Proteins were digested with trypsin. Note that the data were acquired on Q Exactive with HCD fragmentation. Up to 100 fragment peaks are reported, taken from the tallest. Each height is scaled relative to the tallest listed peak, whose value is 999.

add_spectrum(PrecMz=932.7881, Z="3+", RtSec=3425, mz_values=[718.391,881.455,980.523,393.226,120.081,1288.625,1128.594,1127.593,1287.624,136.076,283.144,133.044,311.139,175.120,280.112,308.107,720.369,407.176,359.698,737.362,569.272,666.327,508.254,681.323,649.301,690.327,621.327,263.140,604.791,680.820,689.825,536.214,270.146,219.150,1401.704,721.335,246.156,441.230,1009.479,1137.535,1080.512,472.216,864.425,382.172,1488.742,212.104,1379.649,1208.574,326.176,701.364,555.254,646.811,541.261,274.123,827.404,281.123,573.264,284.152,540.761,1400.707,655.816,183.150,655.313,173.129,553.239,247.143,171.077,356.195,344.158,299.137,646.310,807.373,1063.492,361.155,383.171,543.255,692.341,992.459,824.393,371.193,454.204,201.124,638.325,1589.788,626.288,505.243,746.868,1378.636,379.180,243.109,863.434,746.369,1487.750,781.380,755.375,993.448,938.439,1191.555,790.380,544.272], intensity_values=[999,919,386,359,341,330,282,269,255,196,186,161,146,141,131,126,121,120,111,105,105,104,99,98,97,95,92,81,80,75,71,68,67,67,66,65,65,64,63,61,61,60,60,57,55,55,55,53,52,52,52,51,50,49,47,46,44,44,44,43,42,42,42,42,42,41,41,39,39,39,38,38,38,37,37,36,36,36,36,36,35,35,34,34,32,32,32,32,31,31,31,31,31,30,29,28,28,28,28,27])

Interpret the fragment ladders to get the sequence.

The precursor, m/z 932.7881 with charge state 3+, has neutral mass 2795.342 Da.

In the y series, reading runs from the C-terminus and begins at water plus a proton (19.018):
y1 175.120: +156.102 = R
y2 246.156: +71.036 = A
y3 393.226: +147.070 = F
y4 508.254: +115.028 = D
y6 718.391: +210.137 = perhaps L/I + P (order unknown)
y7 881.455: +163.064 = Y
y8 980.523: +99.068 = V
y9 1127.593: +147.070 = F
y10 1287.624: +160.031 = C(+57.02)
y11 1400.707: +113.083 = L/I
y12 1487.750: +87.043 = S
The whole peptide (MH+) lies 1308.60 above the last y ion, matching a stretch that the mass alone does not identify

Stepping through the b ions from the N-terminus, beginning from a proton (1.007):
b2 311.139: +310.132 = perhaps F + Y (order unknown)
b3 382.172: +71.033 = A
b5 553.239: +171.067 = perhaps G + N (order unknown)
b6 666.327: +113.088 = L/I
b7 737.362: +71.035 = A
b8 824.393: +87.031 = S
b? 938.439: +114.046 = maybe N, or G + G
b? 1009.479: +71.040 = A
b? 1080.512: +71.033 = A
b? 1137.535: +57.023 = G
b? 1208.574: +71.039 = A

From b 1208.574, y 1487.750 and the neutral mass: 101.03 = T

These singly charged ions give only part of the sequence: <gap 310.132>A<gap 171.067>LAS<gap 114.046>AAGATSLC[Carbamidomethyl]FVY<gap 210.137>DFAR. Read L as L or I.

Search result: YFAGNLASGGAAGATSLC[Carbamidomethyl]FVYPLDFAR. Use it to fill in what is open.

- YF: calculated 310.132, observed 310.132
- GN: calculated 171.064, observed 171.067
- GG: calculated 114.043, observed 114.046
- PL: calculated 210.137, observed 210.137
Total: 2795.338 Da calculated, 2795.342 Da from the precursor.

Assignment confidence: almost certain
Annotation:
imm(F)	120.081
imm(C(cam))	133.044
imm(Y)	136.076
internal SL-CO	173.129
y1	175.120
internal SL	201.124
internal FV-CO	219.150
internal AGN	243.109
y2	246.156
internal FV	247.143
internal VY	263.140
internal LC[Carbamidomethyl]	274.123
internal C[Carbamidomethyl]F-CO	280.112
a2	283.144
internal C[Carbamidomethyl]F	308.107
b2	311.139
internal AGNL	356.195
y6^2	359.698
internal SLC[Carbamidomethyl]	361.155
b3	382.172
y3	393.226
internal C[Carbamidomethyl]FV	407.176
y7^2	441.230
y4	508.254
b5-NH3	536.214
b5	553.239
b6-NH3	649.301
b6	666.327
y11-NH3^2	692.341
y6-NH3	701.364
y6	718.391
b7	737.362
b8-NH3	807.373
b8	824.393
y7-NH3	864.425
y7	881.455
b10	938.439
y8	980.523
b11-NH3	992.459
b11	1009.479
b12-NH3	1063.492
b12	1080.512
y9	1127.593
y9 M+1	1128.594
b13	1137.535
b14-NH3	1191.555
b14	1208.574
y10	1287.624
y10 M+1	1288.625
b16-H2O	1378.636
y11	1400.707
y11 M+1	1401.704
y12	1487.750
y12 M+1	1488.742